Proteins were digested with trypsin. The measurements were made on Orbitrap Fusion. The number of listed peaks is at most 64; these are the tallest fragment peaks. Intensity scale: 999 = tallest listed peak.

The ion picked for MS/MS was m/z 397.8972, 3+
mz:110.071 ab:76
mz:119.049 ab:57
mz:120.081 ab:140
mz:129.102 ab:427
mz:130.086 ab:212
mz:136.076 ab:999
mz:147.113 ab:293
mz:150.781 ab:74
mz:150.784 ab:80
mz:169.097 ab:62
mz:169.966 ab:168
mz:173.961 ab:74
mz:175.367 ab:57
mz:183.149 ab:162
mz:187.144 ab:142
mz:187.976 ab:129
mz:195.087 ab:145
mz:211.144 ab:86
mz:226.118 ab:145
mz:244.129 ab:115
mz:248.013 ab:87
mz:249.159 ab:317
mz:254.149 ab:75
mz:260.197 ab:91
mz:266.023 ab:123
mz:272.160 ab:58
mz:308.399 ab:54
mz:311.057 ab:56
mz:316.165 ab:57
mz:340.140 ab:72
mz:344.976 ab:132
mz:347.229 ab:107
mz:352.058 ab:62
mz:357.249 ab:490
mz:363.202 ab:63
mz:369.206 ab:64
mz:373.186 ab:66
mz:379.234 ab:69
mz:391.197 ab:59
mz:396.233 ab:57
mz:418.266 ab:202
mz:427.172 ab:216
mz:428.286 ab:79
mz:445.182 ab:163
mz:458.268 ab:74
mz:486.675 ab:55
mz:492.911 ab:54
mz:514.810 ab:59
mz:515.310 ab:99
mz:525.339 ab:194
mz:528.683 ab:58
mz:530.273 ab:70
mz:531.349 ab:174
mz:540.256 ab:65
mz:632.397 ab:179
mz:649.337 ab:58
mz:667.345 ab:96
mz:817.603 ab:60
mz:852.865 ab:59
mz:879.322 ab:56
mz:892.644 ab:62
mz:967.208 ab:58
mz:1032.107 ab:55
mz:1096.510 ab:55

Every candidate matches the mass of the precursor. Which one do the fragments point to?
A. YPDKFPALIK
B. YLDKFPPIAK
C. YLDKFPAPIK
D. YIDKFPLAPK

C

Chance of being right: 0.99
Ion assignments: 120.08 [immonium F], 129.10 [y1-H2O], 130.09 [y1-NH3], 136.08 [immonium Y], 147.11 [y1], 249.16 [a2], 260.20 [y2], 316.17 [int(FPA)], 357.25 [y3], 379.23 [int(PAPI)], 391.20 [int(DKF)], 428.29 [y4], 458.27 [y8²⁺], 514.81 [y9²⁺], 525.34 [y5], 649.34 [b5-H2O], 667.35 [b5]